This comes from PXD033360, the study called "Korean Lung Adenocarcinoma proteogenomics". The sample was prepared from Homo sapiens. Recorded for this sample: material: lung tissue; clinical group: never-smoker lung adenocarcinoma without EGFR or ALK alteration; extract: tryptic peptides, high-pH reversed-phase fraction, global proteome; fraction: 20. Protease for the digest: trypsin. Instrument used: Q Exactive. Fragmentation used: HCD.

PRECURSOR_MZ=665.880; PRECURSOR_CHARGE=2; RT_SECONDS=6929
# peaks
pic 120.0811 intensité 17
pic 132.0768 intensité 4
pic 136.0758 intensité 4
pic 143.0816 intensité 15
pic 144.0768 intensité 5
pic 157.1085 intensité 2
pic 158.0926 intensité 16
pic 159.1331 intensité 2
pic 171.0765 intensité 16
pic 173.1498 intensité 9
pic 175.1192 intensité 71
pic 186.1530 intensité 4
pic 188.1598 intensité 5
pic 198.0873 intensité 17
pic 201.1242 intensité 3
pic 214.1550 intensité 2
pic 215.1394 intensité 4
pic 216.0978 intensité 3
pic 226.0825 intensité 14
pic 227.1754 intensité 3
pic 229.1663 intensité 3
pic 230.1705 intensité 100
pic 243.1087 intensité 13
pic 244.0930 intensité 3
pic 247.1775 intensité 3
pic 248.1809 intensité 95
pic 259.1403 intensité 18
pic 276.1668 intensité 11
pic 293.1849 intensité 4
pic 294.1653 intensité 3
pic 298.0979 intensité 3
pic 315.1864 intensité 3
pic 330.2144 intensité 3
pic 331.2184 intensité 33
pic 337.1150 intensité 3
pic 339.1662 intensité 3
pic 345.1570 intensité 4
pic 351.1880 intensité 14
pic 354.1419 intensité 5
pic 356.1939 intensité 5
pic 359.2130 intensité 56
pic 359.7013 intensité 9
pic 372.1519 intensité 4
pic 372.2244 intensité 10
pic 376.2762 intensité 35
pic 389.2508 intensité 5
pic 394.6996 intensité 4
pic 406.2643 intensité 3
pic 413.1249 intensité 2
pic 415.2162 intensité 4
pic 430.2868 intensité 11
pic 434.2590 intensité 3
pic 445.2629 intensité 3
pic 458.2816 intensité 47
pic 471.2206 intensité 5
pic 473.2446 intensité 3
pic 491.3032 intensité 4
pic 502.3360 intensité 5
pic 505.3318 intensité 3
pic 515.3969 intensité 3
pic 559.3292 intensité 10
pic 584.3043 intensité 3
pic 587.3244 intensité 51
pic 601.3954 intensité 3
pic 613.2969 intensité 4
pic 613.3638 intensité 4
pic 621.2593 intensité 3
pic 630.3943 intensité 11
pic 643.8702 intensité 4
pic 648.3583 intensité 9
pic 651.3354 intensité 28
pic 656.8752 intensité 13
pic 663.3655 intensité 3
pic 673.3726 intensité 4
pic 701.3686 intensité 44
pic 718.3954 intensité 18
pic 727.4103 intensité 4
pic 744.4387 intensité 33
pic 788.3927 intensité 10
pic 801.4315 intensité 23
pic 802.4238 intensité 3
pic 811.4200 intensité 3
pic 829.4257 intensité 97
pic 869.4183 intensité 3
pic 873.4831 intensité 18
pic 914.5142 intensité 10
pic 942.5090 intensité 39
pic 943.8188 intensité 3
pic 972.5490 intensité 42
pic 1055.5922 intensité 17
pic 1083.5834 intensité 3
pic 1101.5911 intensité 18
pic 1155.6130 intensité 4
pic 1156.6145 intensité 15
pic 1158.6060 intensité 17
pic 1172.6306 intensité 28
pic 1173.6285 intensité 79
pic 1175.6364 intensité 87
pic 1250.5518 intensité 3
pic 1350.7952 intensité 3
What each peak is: y(1) +R at 175.1192, y(2) +T at 276.1668, y(3) +L at 389.2508, y(4) +I at 502.3360, y(5) +Q at 630.3943, y(6) +N at 744.4387, y(7) +E at 873.4831, y(8) +V at 972.5490, b(1) +(tmt)-E at 359.2130, b(2) +V at 458.2816, b(3) +E at 587.3244, b(4) +N at 701.3686, b(5) +Q at 829.4257, b(6) +I at 942.5090, b(7) +L at 1055.5922, y(1)-H2O at 157.1085, y(1)-NH3 at 158.0926, y(2)-NH3 at 259.1403, y(3)-NH3 at 372.2244, y(5)-NH3 at 613.3638, y(6)-NH3 at 727.4103, b(5)-H2O at 811.4200, a(1) at 331.2184, a(2) at 430.2868, a(3) at 559.3292, a(4) at 673.3726, a(5) at 801.4315, a(6) at 914.5142, parent-H2O(2+) at 656.8752, int. LT at 215.1394, int. EN-CO at 216.0978, int. EN-H2O at 226.0825, int. IL at 227.1754, int. NQ at 243.1087, int. EN at 244.0930, int. ENQ-H2O at 354.1419, int. NQI at 356.1939, int. ENQ at 372.1519, int. VENQ at 471.2206, whole tag at 230.1705
Best hit: (tmt)-EVENQILTR (0.99)
Chemical formula: C54[13C]4H100N15[15N]O19
Specificity: one end was not made by the enzyme
Residues the ladder does not order: none